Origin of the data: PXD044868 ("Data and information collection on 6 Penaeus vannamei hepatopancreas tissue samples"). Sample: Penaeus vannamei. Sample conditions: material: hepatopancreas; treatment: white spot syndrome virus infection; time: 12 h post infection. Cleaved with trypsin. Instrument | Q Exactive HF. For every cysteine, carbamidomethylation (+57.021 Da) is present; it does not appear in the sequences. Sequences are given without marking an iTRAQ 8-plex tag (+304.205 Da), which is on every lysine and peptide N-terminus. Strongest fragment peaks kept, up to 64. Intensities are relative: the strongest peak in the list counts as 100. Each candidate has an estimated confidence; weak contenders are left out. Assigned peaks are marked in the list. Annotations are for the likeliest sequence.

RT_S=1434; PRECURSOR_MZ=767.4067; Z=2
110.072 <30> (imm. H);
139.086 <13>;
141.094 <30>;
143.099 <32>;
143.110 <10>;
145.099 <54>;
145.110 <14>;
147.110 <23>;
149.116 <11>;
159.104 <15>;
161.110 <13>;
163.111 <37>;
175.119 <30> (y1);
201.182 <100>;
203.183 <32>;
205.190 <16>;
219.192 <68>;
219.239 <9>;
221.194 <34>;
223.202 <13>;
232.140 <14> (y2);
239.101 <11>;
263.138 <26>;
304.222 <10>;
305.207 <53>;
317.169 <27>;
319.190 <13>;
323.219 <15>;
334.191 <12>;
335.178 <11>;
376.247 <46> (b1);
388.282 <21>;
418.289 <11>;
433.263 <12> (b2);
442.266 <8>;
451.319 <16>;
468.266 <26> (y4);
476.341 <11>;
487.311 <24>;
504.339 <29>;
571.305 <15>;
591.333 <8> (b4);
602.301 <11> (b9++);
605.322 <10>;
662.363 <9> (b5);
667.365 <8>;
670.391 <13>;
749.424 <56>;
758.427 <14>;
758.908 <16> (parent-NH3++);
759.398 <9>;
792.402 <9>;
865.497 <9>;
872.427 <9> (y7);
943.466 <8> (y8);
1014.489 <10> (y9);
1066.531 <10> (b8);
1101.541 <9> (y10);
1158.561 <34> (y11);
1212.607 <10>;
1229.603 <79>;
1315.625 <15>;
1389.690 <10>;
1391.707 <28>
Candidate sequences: {"AGSAAFQEHVGR": 0.99}
Modified residues: only the fixed ones
Formula: C59[13C]7H104N21[15N]O20
Calculated mass: 1532.8002 Da
Precursor error: -0.9 ppm
Backbone bonds with an ion: 9 of 11
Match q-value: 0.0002
Protein: Tubulin-specific chaperone D (C7M84_006140, A0A3R7MFY8)
Protein positions: 526-537
Taxon: Penaeus vannamei